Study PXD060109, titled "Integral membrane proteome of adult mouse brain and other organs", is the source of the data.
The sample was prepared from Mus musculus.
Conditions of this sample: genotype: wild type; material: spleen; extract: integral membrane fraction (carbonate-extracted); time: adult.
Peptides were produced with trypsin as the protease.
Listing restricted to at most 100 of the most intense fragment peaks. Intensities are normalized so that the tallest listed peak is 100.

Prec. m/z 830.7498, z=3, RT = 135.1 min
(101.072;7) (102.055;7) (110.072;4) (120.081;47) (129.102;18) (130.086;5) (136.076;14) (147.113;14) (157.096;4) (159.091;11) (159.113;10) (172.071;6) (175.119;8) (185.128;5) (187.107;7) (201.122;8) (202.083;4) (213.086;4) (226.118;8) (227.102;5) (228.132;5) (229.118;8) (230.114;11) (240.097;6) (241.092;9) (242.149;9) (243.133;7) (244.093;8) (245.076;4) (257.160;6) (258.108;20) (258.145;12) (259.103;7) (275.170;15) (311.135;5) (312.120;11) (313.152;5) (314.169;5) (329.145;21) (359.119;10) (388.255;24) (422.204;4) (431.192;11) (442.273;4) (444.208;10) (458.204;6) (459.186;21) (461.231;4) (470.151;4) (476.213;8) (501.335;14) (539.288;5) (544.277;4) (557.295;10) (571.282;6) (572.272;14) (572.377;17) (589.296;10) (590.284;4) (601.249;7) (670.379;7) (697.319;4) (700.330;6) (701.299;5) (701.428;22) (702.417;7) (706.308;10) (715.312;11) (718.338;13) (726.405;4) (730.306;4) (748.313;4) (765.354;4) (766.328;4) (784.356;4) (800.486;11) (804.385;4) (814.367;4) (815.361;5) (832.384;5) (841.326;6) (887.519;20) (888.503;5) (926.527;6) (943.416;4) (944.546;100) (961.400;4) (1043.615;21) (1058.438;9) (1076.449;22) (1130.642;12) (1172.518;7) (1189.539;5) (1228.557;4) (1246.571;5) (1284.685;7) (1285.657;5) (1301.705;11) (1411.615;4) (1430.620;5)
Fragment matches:
a1	101.072
immonium E	102.055
immonium F	120.081
y1-H2O	129.102
y1-NH3	130.086
y1	147.113
int VG	157.096
int SV-CO	159.113
int GN	172.071
int AL	185.128
int SV	187.107
int DL-CO	201.122
int NS	202.083
int DL	229.118
a2	230.114
b2-H2O	240.097
int GNS-H2O	241.092
int LQ	242.149
int LE	243.133
int EN	244.093
int ED	245.076
y2-H2O	257.160
b2	258.108
y2-NH3	258.145
int GNS	259.103
y2	275.170
b3-H2O	311.135
b3-NH3	312.120
int EAL	314.169
b3	329.145
int NED	359.119
y3	388.255
b4-H2O	458.204
b4-NH3	459.186
b4	476.213
y4	501.335
b5-H2O	571.282
b5-NH3	572.272
y5	572.377
b5	589.296
b6-H2O	700.330
b6	718.338
y7	800.486
a7	804.385
b7-H2O	814.367
b7-NH3	815.361
b7	832.384
y8	887.519
y9-H2O	926.527
b8-H2O	943.416
y9	944.546
y10	1043.615
b9-H2O	1058.438
b9	1076.449
y11	1130.642
b10-NH3	1172.518
b10	1189.539
b11-H2O	1228.557
b11	1246.571
y13-NH3	1284.685
y13	1301.705
b13-NH3	1430.620
Top hit: QEAFLENEDLGNSVGSVEALLQK
Assignment confidence: 99%
Modifications: none
Calculated monoisotopic mass: 2489.2286 Da
Share of listed intensity explained: 75%
Bonds covered: 19 of 22
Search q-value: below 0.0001
Taxon: Mus musculus
Neutral mass: 2489.228 Da
Order not fixed by the main ion series: Q1-E2, E8-D9, V17-E18